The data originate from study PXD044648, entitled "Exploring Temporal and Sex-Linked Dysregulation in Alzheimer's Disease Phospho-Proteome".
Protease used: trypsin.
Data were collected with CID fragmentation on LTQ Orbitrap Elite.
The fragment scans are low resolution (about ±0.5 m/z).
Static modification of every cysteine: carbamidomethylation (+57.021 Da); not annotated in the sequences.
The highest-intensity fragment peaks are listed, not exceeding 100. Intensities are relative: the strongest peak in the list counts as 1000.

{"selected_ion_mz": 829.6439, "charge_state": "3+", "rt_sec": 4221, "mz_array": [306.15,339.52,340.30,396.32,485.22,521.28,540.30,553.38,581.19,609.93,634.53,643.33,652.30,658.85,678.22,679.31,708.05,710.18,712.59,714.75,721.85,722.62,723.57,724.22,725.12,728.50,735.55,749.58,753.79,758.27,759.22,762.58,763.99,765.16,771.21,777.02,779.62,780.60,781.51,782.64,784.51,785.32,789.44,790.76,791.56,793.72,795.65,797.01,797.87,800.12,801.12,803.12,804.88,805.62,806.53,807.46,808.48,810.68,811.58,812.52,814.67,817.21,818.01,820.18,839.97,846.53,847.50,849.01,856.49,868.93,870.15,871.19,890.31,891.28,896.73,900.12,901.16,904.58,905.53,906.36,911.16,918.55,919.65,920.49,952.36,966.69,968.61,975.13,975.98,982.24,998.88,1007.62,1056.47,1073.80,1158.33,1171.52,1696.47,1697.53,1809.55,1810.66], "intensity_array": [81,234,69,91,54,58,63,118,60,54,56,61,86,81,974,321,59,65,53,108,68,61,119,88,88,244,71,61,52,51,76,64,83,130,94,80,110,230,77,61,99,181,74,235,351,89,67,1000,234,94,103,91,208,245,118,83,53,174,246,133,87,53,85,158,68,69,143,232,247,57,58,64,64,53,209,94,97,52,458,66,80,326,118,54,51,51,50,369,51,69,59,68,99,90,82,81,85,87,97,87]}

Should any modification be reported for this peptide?
Yes, phosphorylation on S13.

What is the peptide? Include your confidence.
{"SNSSYLGSDEMGS[+79.9663]GDELPCDMR": "secure, 98%"}

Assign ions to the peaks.
797.01: precursor-H3PO4^3, 678.22: y5, 905.53: b17^2, 975.13: y17^2, 791.56: y6, 918.55: y16^2, 679.31: y5+i, 856.49: b17-H3PO4^2, 849.01: b16^2, 784.51: b15^2, 1056.47: y18^2, 1809.55: b17, 800.12: b16-H3PO4^2, 396.32: y6^2, 724.22: y12^2, 1810.66: b17+i, 1697.53: b16+i, 652.30: b6, 1696.47: b16, 306.15: y2, 658.85: y11^2, 1171.52: b11, 735.55: b15-H3PO4^2, 846.53: y14^2, 1007.62: y18-H3PO4^2, 839.97: b16-H2O^2, 521.28: b5-H2O, 609.93: y11-H3PO4^2